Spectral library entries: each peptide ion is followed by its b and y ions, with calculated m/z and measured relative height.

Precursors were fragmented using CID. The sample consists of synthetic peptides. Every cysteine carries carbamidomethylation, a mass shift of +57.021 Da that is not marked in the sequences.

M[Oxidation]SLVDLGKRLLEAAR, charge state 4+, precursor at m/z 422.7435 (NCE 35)
159.100 1 y(3)(2+)
175.119 1 y(1)
235.075 3 b(2)
246.156 1 y(2)
280.164 1 y(5)(2+)
317.193 2 y(3)
319.538 1 y(8)(3+)
338.545 3 y(9)(3+)
339.523 1 b(9)(3+)
348.159 2 b(3)
376.240 100 y(10)(3+)
414.582 24 y(11)(3+)
414.756 24 y(7)(2+)
414.913 24 b(11)(3+)
446.236 1 y(4)
447.605 44 y(12)(3+)
457.927 1 b(12)(3+)
478.804 1 y(8)(2+)
485.300 38 y(13)(3+)
505.285 1 b(14)(3+)
507.314 5 y(9)(2+)
508.781 10 b(9)(2+)
514.310 34 y(14)(3+)
559.320 1 y(5)
562.254 5 b(5)
565.324 1 b(10)(2+)
621.370 3 y(11)(2+)
621.866 3 b(11)(2+)
670.904 1 y(12)(2+)
675.338 1 b(6)
686.387 1 b(12)(2+)
732.360 1 b(7)
757.424 1 b(14)(2+)

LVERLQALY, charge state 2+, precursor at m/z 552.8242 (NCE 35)
182.081 16 y(1)
213.160 3 b(2)
295.165 12 y(2)
306.197 1 b(5)(2+)
342.202 2 b(3)
366.202 9 y(3)
370.227 4 b(6)(2+)
382.227 1 y(6)(2+)
405.745 18 b(7)(2+)
446.748 1 y(7)(2+)
462.287 100 b(8)(2+)
494.261 5 y(4)
496.282 1 y(8)(2+)
498.303 3 b(4)
607.345 2 y(5)
611.388 7 b(5)
739.446 30 b(6)
763.446 2 y(6)
810.483 30 b(7)
892.489 13 y(7)
923.567 47 b(8)
991.557 1 y(8)

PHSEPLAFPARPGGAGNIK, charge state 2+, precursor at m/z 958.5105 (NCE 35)
322.151 2 b(3)
374.240 2 y(3)
431.261 2 y(4)
435.251 2 y(9)(2+)
451.194 17 b(4)
502.298 3 y(5)
519.296 2 y(11)(2+)
524.267 14 b(10)(2+)
548.246 9 b(5)
559.320 6 y(6)
592.830 3 y(12)(2+)
602.317 2 b(11)(2+)
616.341 2 y(7)
628.349 6 y(13)(2+)
650.844 2 b(12)(2+)
661.330 6 b(6)
679.354 2 b(13)(2+)
684.891 3 y(14)(2+)
707.865 1 b(14)(2+)
713.394 22 y(8)
732.367 19 b(7)
733.417 19 y(15)(2+)
743.383 3 b(15)(2+)
797.939 10 y(16)(2+)
828.916 11 b(17)(2+)
841.455 53 y(17)(2+)
869.495 7 y(9)
879.436 44 b(8)
885.458 41 b(18)(2+)
909.984 29 y(18)(2+)
940.532 93 y(10)
976.489 1 b(9)
1037.585 100 y(11)
1047.526 6 b(10)
1184.653 43 y(12)
1203.627 17 b(11)
1255.691 25 y(13)
1300.680 2 b(12)
1357.701 4 b(13)
1368.775 14 y(14)
1414.723 2 b(14)
1465.827 76 y(15)
1485.760 3 b(15)
1542.781 7 b(16)
1594.870 9 y(16)
1656.824 10 b(17)
1681.902 15 y(17)
1769.908 2 b(18)
1818.961 1 y(18)

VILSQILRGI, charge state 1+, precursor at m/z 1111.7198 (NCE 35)
326.244 2 b(3)
345.224 2 y(3)
413.276 2 b(4)
458.309 4 y(4)
541.334 18 b(5)
571.393 4 y(5)
654.419 22 b(6)
699.451 6 y(6)
767.503 7 b(7)
786.483 8 y(7)
899.567 5 y(8)
923.604 100 b(8)
980.625 20 b(9)
1012.651 1 y(9)

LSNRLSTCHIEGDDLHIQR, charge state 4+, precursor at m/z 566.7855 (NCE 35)
175.119 2 y(1)
185.112 1 y(4)(3+)
201.123 1 b(2)
236.137 1 b(4)(2+)
261.149 1 y(6)(3+)
277.164 19 y(4)(2+)
299.491 1 y(7)(3+)
303.178 7 y(2)
315.166 1 b(3)
318.498 1 y(8)(3+)
333.706 51 y(5)(2+)
336.195 1 b(6)(2+)
357.178 1 b(9)(3+)
361.512 2 y(9)(3+)
391.219 7 y(6)(2+)
399.207 2 y(10)(3+)
416.262 30 y(3)
444.893 6 y(11)(3+)
448.733 2 y(7)(2+)
456.894 1 b(12)(3+)
471.267 2 b(4)
477.244 6 y(8)(2+)
495.237 4 b(13)(3+)
498.237 3 y(12)(3+)
531.919 4 y(13)(3+)
535.264 17 b(9)(2+)
541.765 17 y(9)(2+)
553.320 23 y(4)
560.930 6 y(14)(3+)
571.274 1 b(15)(3+)
584.352 4 b(5)
591.806 12 b(10)(2+)
598.307 8 y(10)(2+)
598.625 8 y(15)(3+)
616.960 7 b(16)(3+)
650.659 2 y(16)(3+)
656.327 9 b(11)(2+)
666.405 5 y(5)
671.383 4 b(6)
684.838 4 b(12)(2+)
688.673 8 y(17)(3+)
697.341 3 b(18)(3+)
717.684 6 y(18)(3+)
742.352 14 b(13)(2+)
746.852 3 y(12)(2+)
772.431 3 b(7)
781.432 4 y(6)
797.376 2 y(13)(2+)
799.865 100 b(14)(2+)
856.407 15 b(15)(2+)
896.458 1 y(7)
897.434 1 y(15)(2+)
924.937 1 b(16)(2+)
932.462 6 b(8)
953.480 2 y(8)
975.484 1 y(16)(2+)
981.479 1 b(17)(2+)
1032.506 1 y(17)(2+)
1045.508 1 b(18)(2+)
1069.521 2 b(9)
1082.522 1 y(9)
1182.605 1 b(10)
1195.607 1 y(10)

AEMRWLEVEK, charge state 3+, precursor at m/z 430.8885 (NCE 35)
147.113 1 y(1)
188.116 1 y(3)(2+)
201.087 10 b(2)
244.618 1 b(4)(2+)
252.637 1 y(4)(2+)
276.155 1 y(2)
309.179 1 y(5)(2+)
332.127 1 b(3)
337.658 1 b(5)(2+)
375.224 4 y(3)
394.200 8 b(6)(2+)
402.219 1 y(6)(2+)
458.721 2 b(7)(2+)
480.269 4 y(7)(2+)
488.229 1 b(4)
504.266 9 y(4)
508.255 1 b(8)(2+)
545.789 100 y(8)(2+)
572.776 1 b(9)(2+)
610.311 12 y(9)(2+)
617.350 2 y(5)
674.308 1 b(5)
787.392 1 b(6)
803.430 1 y(6)
916.435 1 b(7)
1015.503 1 b(8)

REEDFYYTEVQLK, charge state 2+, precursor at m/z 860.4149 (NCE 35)
260.197 7 y(2)
286.151 3 b(2)
359.211 1 y(6)(2+)
388.255 10 y(3)
415.194 9 b(3)
420.680 1 b(6)(2+)
440.742 1 y(7)(2+)
487.324 22 y(4)
502.211 5 b(7)(2+)
522.274 1 y(8)(2+)
530.221 98 b(4)
552.735 6 b(8)(2+)
616.366 10 y(5)
617.257 10 b(9)(2+)
653.322 3 y(10)(2+)
666.791 9 b(10)(2+)
677.289 20 b(5)
717.414 17 y(6)
717.843 17 y(11)(2+)
730.820 2 b(11)(2+)
782.364 1 y(12)(2+)
787.362 17 b(12)(2+)
840.352 43 b(6)
880.477 14 y(7)
1003.416 59 b(7)
1043.541 7 y(8)
1104.463 24 b(8)
1190.609 85 y(9)
1233.506 100 b(9)
1305.636 12 y(10)
1332.574 64 b(10)
1434.679 4 y(11)
1460.633 73 b(11)
1563.721 2 y(12)
1573.717 37 b(12)

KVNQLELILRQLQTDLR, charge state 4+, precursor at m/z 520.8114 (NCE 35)
175.119 1 y(1)
228.171 1 b(2)
235.640 1 b(4)(2+)
252.642 2 y(4)(2+)
288.203 18 y(2)
292.182 7 b(5)(2+)
316.672 1 y(5)(2+)
342.214 4 b(3)
356.703 22 b(6)(2+)
373.214 2 y(6)(2+)
381.560 6 y(9)(3+)
403.230 5 y(3)
403.256 5 b(10)(3+)
413.245 44 b(7)(2+)
419.254 24 y(10)(3+)
437.243 2 y(7)(2+)
445.942 5 b(11)(3+)
456.949 33 y(11)(3+)
469.787 67 b(8)(2+)
470.272 67 b(4)
483.636 5 b(12)(3+)
499.963 5 y(12)(3+)
504.278 27 y(4)
515.294 3 y(8)(2+)
526.323 6 b(13)(3+)
526.329 6 b(9)(2+)
537.658 2 y(13)(3+)
560.005 9 b(14)(3+)
571.836 100 y(9)(2+)
580.344 1 y(14)(3+)
583.356 11 b(5)
598.348 2 b(15)(3+)
604.380 8 b(10)(2+)
618.358 2 y(15)(3+)
628.378 38 y(10)(2+)
632.336 9 y(5)
636.042 1 b(16)(3+)
668.409 33 b(11)(2+)
684.920 58 y(11)(2+)
712.399 36 b(6)
724.951 14 b(12)(2+)
745.420 1 y(6)
749.441 22 y(12)(2+)
788.980 6 b(13)(2+)
805.983 1 y(13)(2+)
825.483 37 b(7)
839.504 1 b(14)(2+)
873.479 1 y(7)
897.018 1 b(15)(2+)
938.567 5 b(8)
953.560 1 b(16)(2+)
976.568 1 y(16)(2+)
1051.651 1 b(9)
1207.752 1 b(10)

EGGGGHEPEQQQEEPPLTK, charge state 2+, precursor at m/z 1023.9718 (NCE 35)
361.245 1 y(3)
425.670 1 b(9)(2+)
458.297 5 y(4)
495.195 8 b(6)
535.280 1 y(9)(2+)
555.350 79 y(5)
599.309 1 y(10)(2+)
617.758 1 b(12)(2+)
624.237 30 b(7)
682.279 1 b(13)(2+)
684.393 8 y(6)
712.357 1 y(12)(2+)
721.290 1 b(8)
746.800 1 b(14)(2+)
776.878 1 y(13)(2+)
795.327 2 b(15)(2+)
813.435 5 y(7)
843.853 1 b(16)(2+)
845.408 7 y(14)(2+)
850.333 5 b(9)
873.918 2 y(15)(2+)
900.395 4 b(17)(2+)
902.429 5 y(16)(2+)
930.940 12 y(17)(2+)
941.494 10 y(8)
950.919 13 b(18)(2+)
959.451 14 y(18)(2+)
978.391 5 b(10)
1069.552 5 y(9)
1106.450 5 b(11)
1197.611 8 y(10)
1234.508 5 b(12)
1326.654 1 y(11)
1363.551 13 b(13)
1423.706 100 y(12)
1492.594 71 b(14)
1552.749 17 y(13)
1589.646 3 b(15)
1686.699 1 b(16)
1689.808 1 y(14)
1746.829 1 y(15)
1799.783 2 b(17)
1900.831 1 b(18)

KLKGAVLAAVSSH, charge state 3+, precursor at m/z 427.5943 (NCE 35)
156.077 30 y(1)
214.155 5 b(4)(2+)
215.108 5 y(4)(2+)
242.186 9 b(2)
243.109 20 y(2)
249.674 2 b(5)(2+)
250.627 8 y(5)(2+)
286.145 16 y(6)(2+)
299.208 12 b(6)(2+)
330.141 46 y(3)
342.687 23 y(7)(2+)
355.750 46 b(7)(2+)
370.281 11 b(3)
391.268 74 b(8)(2+)
392.222 11 y(8)(2+)
427.740 1 y(9)(2+)
429.209 2 y(4)
456.251 6 y(10)(2+)
476.321 28 b(10)(2+)
498.340 10 b(5)
500.246 100 y(5)
519.837 14 b(11)(2+)
520.298 14 y(11)(2+)
563.353 6 b(12)(2+)
571.283 72 y(6)
576.840 21 y(12)(2+)
597.408 30 b(6)
684.367 8 y(7)
710.492 20 b(7)
781.529 8 b(8)
783.436 1 y(8)
852.567 3 b(9)
854.473 1 y(9)
911.495 1 y(10)
951.635 1 b(10)
1038.667 1 b(11)